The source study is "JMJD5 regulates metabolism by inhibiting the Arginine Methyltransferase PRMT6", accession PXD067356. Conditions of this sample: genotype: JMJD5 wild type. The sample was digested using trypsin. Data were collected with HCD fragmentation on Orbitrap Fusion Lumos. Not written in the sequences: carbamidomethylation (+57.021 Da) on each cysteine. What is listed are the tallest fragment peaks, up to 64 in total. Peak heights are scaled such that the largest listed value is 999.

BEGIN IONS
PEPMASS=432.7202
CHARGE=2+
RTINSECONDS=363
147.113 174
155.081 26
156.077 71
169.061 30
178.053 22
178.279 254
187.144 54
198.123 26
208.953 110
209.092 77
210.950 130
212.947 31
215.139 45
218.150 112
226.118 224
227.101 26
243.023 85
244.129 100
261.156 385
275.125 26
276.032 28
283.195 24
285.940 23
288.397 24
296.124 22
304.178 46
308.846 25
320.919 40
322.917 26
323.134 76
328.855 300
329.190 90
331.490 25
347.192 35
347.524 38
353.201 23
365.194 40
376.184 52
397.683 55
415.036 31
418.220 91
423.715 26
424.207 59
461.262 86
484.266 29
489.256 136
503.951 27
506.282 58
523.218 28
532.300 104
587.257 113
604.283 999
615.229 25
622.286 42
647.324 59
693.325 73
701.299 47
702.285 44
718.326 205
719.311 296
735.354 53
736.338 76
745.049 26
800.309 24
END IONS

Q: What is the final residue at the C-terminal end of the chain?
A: K, lysine.

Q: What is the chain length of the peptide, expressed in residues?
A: 7 residues in total.

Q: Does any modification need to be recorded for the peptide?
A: Modifications to report: none.

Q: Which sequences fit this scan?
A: RFNADNK 0.99

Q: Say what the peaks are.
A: y1 = 147.113, y2 = 261.156, y3 = 376.184, b2 = 304.178, b3 = 418.220, b4 = 489.256, b5 = 604.283, b6 = 718.326, y2-NH3 = 244.129, b5-NH3 = 587.257, b6-NH3 = 701.299, a4 = 461.262, p-H2O++ = 423.715, p-NH3++ = 424.207

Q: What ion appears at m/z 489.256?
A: m/z 489.256 corresponds to b4, i.e. the first 4 residues (RFNA), charge 1+.